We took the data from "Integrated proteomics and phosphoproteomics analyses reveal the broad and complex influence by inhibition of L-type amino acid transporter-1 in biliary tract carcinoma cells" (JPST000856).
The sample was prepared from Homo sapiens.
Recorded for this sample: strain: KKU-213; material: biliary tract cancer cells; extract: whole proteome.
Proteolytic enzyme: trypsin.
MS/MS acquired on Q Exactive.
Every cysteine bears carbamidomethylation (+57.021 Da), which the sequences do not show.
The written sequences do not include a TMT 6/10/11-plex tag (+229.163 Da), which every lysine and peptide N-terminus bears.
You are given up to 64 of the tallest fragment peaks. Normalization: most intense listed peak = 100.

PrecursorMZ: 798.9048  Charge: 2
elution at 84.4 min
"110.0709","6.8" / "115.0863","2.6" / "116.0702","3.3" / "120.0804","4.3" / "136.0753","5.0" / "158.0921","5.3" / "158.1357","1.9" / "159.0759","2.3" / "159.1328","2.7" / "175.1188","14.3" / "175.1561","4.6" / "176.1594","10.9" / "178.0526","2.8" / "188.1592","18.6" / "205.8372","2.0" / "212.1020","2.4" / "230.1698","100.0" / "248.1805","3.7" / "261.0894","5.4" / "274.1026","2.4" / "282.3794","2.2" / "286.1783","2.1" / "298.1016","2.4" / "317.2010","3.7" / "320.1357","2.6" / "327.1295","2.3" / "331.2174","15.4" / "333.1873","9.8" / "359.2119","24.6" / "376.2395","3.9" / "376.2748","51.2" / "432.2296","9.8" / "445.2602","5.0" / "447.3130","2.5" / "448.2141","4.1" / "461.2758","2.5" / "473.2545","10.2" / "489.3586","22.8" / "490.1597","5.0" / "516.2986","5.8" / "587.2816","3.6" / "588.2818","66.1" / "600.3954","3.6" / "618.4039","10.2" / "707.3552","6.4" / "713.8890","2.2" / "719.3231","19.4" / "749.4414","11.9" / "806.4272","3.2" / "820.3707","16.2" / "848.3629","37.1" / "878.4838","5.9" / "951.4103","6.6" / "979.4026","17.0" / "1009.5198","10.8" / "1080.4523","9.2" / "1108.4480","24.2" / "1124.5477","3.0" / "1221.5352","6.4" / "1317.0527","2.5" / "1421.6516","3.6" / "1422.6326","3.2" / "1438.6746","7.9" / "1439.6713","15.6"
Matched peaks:
m/z 376.2748: y1 +K
m/z 489.3586: y2 +I
m/z 618.4039: y3 +E
m/z 749.4414: y4 +M
m/z 878.4838: y5 +E
m/z 1009.5198: y6 +M
m/z 1124.5477: y7 +D
m/z 359.2119: b1 +E
m/z 473.2545: b2 +N
m/z 588.2818: b3 +D
m/z 719.3231: b4 +M
m/z 848.3629: b5 +E
m/z 979.4026: b6 +M
m/z 1108.4480: b7 +E
m/z 1221.5352: b8 +I
m/z 600.3954: y3-H2O
m/z 331.2174: a1
m/z 445.2602: a2
m/z 820.3707: a5
m/z 951.4103: a6
m/z 1080.4523: a7
m/z 261.0894: int(ME)
m/z 490.1597: int(NDME)
m/z 230.1698: intact tag
Ranking:
1) ENDMEMEIK, probability 0.99
Mods: only the fixed ones | Formula: C61[13C]8H115N13[15N]2O23S2 | Theoretical neutral mass: 1595.7941 Da | Intensity explained: 71% | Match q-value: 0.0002 | Organism: Homo sapiens | Measured neutral mass: 1595.795 Da | Order taken from the database: none